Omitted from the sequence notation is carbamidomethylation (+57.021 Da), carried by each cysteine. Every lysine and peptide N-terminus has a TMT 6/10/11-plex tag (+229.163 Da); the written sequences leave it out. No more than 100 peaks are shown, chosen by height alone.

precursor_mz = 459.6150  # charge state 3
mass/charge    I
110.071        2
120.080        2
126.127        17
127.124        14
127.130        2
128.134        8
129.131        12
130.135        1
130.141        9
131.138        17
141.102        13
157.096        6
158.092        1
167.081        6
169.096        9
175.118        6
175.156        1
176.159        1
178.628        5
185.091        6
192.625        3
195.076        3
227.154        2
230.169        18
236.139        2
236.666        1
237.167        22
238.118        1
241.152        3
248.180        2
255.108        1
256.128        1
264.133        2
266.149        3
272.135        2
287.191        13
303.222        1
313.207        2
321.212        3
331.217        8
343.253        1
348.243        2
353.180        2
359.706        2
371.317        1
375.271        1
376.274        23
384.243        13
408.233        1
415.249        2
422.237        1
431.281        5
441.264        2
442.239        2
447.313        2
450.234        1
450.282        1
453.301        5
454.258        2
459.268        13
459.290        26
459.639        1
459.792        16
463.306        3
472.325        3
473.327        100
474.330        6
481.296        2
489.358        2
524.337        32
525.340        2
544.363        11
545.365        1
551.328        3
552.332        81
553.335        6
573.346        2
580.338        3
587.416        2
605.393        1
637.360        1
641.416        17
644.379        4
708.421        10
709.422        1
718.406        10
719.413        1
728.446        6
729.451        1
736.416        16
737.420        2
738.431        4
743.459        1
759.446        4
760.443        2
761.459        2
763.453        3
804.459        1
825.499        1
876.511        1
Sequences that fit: {"GPPAPSPAPK": 0.99}
Formula: C58[13C]8H107N13[15N]2O16; Precursor error: +0.2 ppm; Matched intensity: 76%; Cleavages seen: 9 of 9; Residues whose order the peaks leave open: none
Peaks accounted for:
126.127	reporter ion
127.124	reporter ion
127.130	reporter ion
128.134	reporter ion
129.131	reporter ion
130.135	reporter ion
130.141	reporter ion
131.138	reporter ion
141.102	internal-PA-28
157.096	internal-PS-28
167.081	internal-PS-18
169.096	internal-PA
185.091	internal-PS
230.169	whole tag
237.167	y2^2+
238.118	internal-APS-18
256.128	internal-APS
266.149	internal-PPA
287.191	b1
321.212	y4^2+
353.180	internal-PAPS
376.274	y1
384.243	b2
450.234	internal-PPAPS
453.301	a3
473.327	y2
474.330	y2 iso1
481.296	b3
524.337	a4
525.340	a4 iso1
544.363	y3
545.365	y3 iso1
552.332	b4
553.335	b4 iso1
641.416	y4
708.421	a6
709.422	a6 iso1
718.406	b6-18
719.413	b6-18 iso1
728.446	y5
729.451	y5 iso1
736.416	b6
737.420	b6 iso1
825.499	y6

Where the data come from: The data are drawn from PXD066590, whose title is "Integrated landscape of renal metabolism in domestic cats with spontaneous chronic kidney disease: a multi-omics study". The sample under study is from Felis catus. The sample: material: kidney cortex. Peptides were produced with trypsin as the protease. Instrument = Orbitrap Fusion Lumos.